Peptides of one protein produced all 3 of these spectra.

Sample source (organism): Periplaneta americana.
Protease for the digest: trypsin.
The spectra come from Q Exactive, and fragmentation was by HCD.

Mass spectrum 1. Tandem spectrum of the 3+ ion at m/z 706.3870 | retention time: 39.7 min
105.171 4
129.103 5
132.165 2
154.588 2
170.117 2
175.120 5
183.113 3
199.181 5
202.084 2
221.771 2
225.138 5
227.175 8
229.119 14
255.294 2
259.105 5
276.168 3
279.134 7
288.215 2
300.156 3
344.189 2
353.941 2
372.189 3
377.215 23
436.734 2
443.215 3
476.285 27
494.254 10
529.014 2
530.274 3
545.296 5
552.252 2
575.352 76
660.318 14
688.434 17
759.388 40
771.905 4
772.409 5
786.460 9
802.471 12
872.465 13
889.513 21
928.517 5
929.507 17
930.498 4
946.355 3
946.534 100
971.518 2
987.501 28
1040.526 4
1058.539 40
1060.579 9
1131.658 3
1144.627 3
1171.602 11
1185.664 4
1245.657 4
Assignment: KTESVDVLDAIGSNIVVTTR
Conf.: firm
Peak identities:
175.12 y1
202.08 SN internal
229.12 LD internal
259.11 GSN internal
276.17 y2
300.16 LDA internal
372.19 IGSN internal
377.22 y3
436.73 b8++
443.22 DVLD internal
476.29 y4
494.25 b9++
545.30 b5
575.35 y5
660.32 b6
688.43 y6
759.39 b7
771.91 b15++
772.41 b15++ iso1
802.47 y7
872.47 b8
889.51 y8
928.52 y9-H2O
929.51 y9-NH3
946.53 y9
987.50 b9
1040.53 b10-H2O
1058.54 b10

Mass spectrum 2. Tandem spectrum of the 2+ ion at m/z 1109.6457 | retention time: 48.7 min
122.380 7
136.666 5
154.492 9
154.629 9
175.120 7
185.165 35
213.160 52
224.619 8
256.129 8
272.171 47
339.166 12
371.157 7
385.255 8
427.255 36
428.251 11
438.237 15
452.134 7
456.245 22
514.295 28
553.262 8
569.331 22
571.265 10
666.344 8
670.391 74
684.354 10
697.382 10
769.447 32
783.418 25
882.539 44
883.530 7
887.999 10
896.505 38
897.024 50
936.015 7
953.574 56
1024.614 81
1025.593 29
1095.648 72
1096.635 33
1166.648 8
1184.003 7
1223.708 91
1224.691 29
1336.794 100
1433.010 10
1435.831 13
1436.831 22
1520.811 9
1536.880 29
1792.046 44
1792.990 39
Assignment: VLVDPGTTVLQAAALVGVEIPR
Conf.: firm
Peak identities:
175.12 y1
185.17 a2
213.16 b2
256.13 PGT internal
272.17 y2
371.16 DPGT internal
385.26 y3
427.26 b4
456.25 PGTTV internal
514.30 y4
569.33 PGTTVL internal
670.39 y6
769.45 y7
783.42 b8
882.54 y8
888.00 y18-NH3++
896.51 y18++
953.57 y9
1024.61 y10
1095.65 y11
1223.71 y12
1336.79 y13
1792.05 y18

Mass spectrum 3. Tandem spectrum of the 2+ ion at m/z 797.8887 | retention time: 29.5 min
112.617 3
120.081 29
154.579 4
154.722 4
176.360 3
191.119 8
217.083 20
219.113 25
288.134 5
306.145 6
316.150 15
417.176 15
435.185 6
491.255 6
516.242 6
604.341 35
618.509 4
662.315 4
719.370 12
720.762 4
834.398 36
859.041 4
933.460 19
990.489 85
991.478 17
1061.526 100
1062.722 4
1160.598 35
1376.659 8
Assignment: FASEVAGVDDLGTTGR
Conf.: firm
Peak identities:
120.08 F immonium
191.12 a2
217.08 SE internal
219.11 b2
288.13 b3-H2O
306.15 b3
316.15 SEV internal
417.18 b4-H2O
435.19 b4
491.26 y5
516.24 b5-H2O
604.34 y6
662.32 b7
719.37 y7
834.40 y8
933.46 y9
990.49 y10
1061.53 y11
1160.60 y12
1376.66 y14

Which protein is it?
NADH-ubiquinone oxidoreductase 75 kDa subunit, mitochondrial (NDUFS1_1, A0ABQ8TC02).

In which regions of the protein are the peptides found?
VLVDPGTTVLQAAALVGVEIPR (42-63), FASEVAGVDDLGTTGR (190-205), KTESVDVLDAIGSNIVVTTR (252-271).

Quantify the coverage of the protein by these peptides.
Together they cover 58 out of 890 residues (7%).